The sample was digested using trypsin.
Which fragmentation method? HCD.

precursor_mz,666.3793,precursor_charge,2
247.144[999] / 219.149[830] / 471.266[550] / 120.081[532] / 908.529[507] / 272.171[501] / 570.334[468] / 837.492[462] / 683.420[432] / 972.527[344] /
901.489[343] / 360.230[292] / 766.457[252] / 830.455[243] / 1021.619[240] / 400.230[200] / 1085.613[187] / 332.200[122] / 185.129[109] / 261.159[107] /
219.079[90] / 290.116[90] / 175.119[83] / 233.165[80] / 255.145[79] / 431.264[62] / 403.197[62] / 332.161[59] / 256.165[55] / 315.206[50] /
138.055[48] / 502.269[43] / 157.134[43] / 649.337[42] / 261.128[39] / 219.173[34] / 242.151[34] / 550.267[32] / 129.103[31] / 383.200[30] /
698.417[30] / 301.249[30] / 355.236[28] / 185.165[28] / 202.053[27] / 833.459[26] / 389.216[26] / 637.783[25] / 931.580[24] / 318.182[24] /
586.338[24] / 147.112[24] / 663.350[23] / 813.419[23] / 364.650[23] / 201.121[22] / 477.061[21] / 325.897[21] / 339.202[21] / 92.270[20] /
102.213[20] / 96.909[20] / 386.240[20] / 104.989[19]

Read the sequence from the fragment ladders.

The neutral mass of the precursor (m/z 666.3793, 2+) is 1330.744 Da.

Starting from water plus a proton (19.018), the y series reads from the C-terminus:
y1 175.119: +156.101 = R
y2 272.171: +97.052 = P
y3 400.230: +128.059 = Q
y4 471.266: +71.036 = A
y5 570.334: +99.068 = V
y6 683.420: +113.086 = L/I
y7 830.455: +147.035 = M(+15.99)
y8 901.489: +71.034 = A
y9 972.527: +71.038 = A
y10 1085.613: +113.086 = L/I
Taking the last y ion from MH+ leaves 246.14 = a gap consistent with F + V

b ladder from the N-terminus, baseline proton = 1.007:
b2 247.144: +246.137 = a gap consistent with F + V
b3 360.230: +113.086 = L/I
b4 431.264: +71.034 = A
b6 649.337: +218.073 = a gap consistent with A + M(+15.99), or M + S

The steps fix [246.137 Da]LAAM[Oxidation]LVAQPR, where a mass stands for residues that they leave open. I and L are not distinguished.

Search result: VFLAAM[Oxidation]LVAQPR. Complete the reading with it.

VF weighs 246.137, for the gap of 246.137.
Its calculated mass is 1330.743 Da, and the precursor gives 1330.744.

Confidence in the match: high, 99%
What each peak is: 247.14 -> b2, 219.15 -> a2, 471.27 -> y4, 120.08 -> F immonium, 908.53 -> y9-CH4SO, 272.17 -> y2, 570.33 -> y5, 837.49 -> y8-CH4SO, 683.42 -> y6, 972.53 -> y9, 901.49 -> y8, 360.23 -> b3, 766.46 -> y7-CH4SO, 830.46 -> y7, 1021.62 -> y10-CH4SO, 400.23 -> y3, 1085.61 -> y10, 185.13 -> LA internal, 261.16 -> FL internal, 219.08 -> AM[Oxidation] internal, 290.12 -> AAM[Oxidation] internal, 175.12 -> y1, 233.17 -> FL-CO internal, 255.15 -> y2-NH3, 431.26 -> b4, 403.20 -> LAAM[Oxidation] internal, 332.16 -> AM[Oxidation]L internal, 256.17 -> LAA internal, 157.13 -> LA-CO internal, 649.34 -> b6, 261.13 -> M[Oxidation]L internal, 383.20 -> y3-NH3